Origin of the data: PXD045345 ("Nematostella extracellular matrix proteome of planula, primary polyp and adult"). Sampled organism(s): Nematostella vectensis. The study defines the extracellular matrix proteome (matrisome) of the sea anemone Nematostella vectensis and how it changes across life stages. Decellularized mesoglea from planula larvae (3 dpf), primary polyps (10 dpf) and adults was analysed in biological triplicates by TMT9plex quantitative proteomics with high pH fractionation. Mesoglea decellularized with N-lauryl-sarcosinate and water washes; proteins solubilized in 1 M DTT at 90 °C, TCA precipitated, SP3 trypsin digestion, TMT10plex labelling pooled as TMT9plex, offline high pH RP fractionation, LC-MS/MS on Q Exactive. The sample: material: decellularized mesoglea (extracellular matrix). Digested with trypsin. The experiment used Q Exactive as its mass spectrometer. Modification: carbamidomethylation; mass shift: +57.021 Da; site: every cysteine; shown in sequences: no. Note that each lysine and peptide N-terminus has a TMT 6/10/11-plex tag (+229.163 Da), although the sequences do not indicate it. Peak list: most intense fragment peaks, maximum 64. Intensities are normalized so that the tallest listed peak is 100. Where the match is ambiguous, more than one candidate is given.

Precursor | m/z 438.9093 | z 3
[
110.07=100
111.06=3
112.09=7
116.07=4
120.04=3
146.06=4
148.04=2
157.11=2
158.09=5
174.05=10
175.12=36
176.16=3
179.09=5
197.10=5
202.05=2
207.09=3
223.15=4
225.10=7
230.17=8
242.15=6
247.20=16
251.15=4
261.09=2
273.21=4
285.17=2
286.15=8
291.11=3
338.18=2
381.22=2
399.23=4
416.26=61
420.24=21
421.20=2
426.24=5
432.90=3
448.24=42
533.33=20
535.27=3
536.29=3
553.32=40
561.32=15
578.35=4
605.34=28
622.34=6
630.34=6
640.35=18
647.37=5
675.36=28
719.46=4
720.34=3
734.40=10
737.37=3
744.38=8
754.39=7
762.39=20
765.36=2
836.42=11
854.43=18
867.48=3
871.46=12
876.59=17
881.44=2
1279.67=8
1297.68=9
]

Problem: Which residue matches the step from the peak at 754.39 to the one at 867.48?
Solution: With a residue mass of 113.08, leucine or isoleucine (L/I) matches the gap of 113.09.

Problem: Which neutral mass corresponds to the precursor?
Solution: Computed: 1313.706 Da. Method: (m/z − 1.00728) × 3.

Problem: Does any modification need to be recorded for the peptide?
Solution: Modified: yes (dioxidation on W1).

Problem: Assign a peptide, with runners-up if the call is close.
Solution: W[+31.9898]INSHLQR [0.90]

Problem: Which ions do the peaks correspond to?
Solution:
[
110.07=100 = imm(H)
111.06=3 = none
112.09=7 = imm(R-17)
116.07=4 = none
120.04=3 = none
146.06=4 = none
148.04=2 = none
157.11=2 = y1-18
158.09=5 = y1-17
174.05=10 = none
175.12=36 = y1
176.16=3 = none
179.09=5 = none
197.10=5 = int. SH-28
202.05=2 = none
207.09=3 = int. SH-18
223.15=4 = int. HL-28
225.10=7 = int. SH
230.17=8 = intact tag
242.15=6 = int. LQ
247.20=16 = none
251.15=4 = int. HL
261.09=2 = none
273.21=4 = none
285.17=2 = y2-18
286.15=8 = y2-17
291.11=3 = none
338.18=2 = int. SHL
381.22=2 = none
399.23=4 = y3-17
416.26=61 = y3
420.24=21 = a1
421.20=2 = none
426.24=5 = none
432.90=3 = precursor-18^3+
448.24=42 = b1
533.33=20 = a2
535.27=3 = none
536.29=3 = y4-17
553.32=40 = y4
561.32=15 = b2
578.35=4 = none
605.34=28 = none
622.34=6 = y5-18
630.34=6 = none
640.35=18 = y5
647.37=5 = a3
675.36=28 = b3
719.46=4 = none
720.34=3 = none
734.40=10 = a4
737.37=3 = y6-17
744.38=8 = b4-18
754.39=7 = y6
762.39=20 = b4
765.36=2 = none
836.42=11 = none
854.43=18 = none
867.48=3 = y7
871.46=12 = none
876.59=17 = none
881.44=2 = b5-18
1279.67=8 = none
1297.68=9 = none
]

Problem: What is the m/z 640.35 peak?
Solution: That's y5 at m/z 640.35, in other words the last 5 residues (SHLQR), charge 1+.

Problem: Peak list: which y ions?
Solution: y1, y3, y4, y5, y6 and y7.

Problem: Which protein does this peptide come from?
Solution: Spectrin beta chain (NEMVEDRAFT_v1g165235, A7S1C0), residues 33 to 40.